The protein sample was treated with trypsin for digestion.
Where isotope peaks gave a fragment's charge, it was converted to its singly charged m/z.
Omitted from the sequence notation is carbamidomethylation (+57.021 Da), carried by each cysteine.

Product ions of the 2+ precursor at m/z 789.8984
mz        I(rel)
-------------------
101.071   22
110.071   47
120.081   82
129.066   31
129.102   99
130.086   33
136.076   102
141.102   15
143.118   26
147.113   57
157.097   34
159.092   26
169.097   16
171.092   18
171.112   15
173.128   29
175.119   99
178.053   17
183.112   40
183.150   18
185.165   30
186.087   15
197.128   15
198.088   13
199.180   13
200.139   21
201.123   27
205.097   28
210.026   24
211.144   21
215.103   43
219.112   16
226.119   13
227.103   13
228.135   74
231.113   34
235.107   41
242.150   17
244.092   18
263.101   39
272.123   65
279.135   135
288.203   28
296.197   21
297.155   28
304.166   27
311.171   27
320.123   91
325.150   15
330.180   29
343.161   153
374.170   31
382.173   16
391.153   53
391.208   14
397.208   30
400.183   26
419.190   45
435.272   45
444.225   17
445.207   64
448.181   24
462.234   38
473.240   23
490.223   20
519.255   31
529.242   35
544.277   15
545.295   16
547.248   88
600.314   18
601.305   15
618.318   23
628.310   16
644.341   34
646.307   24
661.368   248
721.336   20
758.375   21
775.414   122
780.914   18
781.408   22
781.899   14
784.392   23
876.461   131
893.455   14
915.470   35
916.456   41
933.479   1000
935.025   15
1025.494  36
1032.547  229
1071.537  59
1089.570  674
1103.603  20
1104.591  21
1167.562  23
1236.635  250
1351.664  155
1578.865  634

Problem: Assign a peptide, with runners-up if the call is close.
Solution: AGVDFGVGTNPEFLR
Confidence: near certain

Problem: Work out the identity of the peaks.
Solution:
mz,ion
175.12,y(1)
288.20,y(2)
435.27,y(3)
661.37,y(5)
775.41,y(6)
876.46,y(7)
933.48,y(8)
1032.55,y(9)
1089.57,y(10)
545.30,y(10)^2
1236.64,y(11)
1351.66,y(12)
129.07,b(2)
228.14,b(3)
343.16,b(4)
547.25,b(6)
644.34,y(5)-NH3
915.47,y(8)-H2O
916.46,y(8)-NH3
325.15,b(4)-H2O
529.24,b(6)-H2O
628.31,b(7)-H2O
101.07,a(2)
200.14,a(3)
519.26,a(6)
129.10,int. GV-CO
157.10,int. GV
205.10,int. FG
215.10,int. VD
227.10,int. PE
235.11,int. DF-CO
263.10,int. DF
272.12,int. GVD
304.17,int. FGV
320.12,int. DFG
374.17,int. PEF
419.19,int. GVDF
120.08,imm F

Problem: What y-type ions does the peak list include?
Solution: y1, y2, y3, y5, y6, y7, y8, y9, y10, y11 and y12.